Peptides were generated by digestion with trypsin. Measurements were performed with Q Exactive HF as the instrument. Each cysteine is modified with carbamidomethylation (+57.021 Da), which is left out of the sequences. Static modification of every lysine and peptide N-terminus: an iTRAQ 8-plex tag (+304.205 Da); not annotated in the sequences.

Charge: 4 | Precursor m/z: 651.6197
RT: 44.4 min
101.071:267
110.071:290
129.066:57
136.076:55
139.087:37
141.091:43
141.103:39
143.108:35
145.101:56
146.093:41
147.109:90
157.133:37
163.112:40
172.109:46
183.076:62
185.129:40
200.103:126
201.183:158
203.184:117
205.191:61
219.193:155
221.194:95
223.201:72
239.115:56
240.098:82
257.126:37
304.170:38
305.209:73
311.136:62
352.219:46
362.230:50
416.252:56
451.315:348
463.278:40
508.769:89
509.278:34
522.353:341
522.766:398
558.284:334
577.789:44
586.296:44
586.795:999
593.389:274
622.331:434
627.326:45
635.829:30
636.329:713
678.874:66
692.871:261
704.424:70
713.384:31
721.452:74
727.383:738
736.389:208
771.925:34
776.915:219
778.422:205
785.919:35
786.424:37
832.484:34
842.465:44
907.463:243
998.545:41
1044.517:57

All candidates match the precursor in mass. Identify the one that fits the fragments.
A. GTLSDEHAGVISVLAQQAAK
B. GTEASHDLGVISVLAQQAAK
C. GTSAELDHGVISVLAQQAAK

Answer A: GTLSDEHAGVISVLAQQAAK. b and y ions that find a matching peak: 17 for A, 13 for B and 13 for C.

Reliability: 0.99
Explained peaks:
101.071 → imm Q
110.071 → imm H
129.066 → int(AG)
157.133 → int(LA-CO)
172.109 → int(AQ-CO)
185.129 → int(LA)
200.103 → int(AQ)
305.209 → tag ion
362.230 → b1
451.315 → y1
463.278 → b2
522.353 → y2
522.766 → b7^2
558.284 → b8^2
577.789 → b9-H2O^2
586.795 → b9^2
593.389 → y3
627.326 → b10-H2O^2
636.329 → b10^2
692.871 → b11^2
704.424 → y4-NH3
721.452 → y4
727.383 → b12-H2O^2
736.389 → b12^2
776.915 → b13-H2O^2
778.422 → b5
785.919 → b13^2
786.424 → b13^2 isotope
832.484 → y5-NH3
842.465 → b14^2
907.463 → b6
1044.517 → b7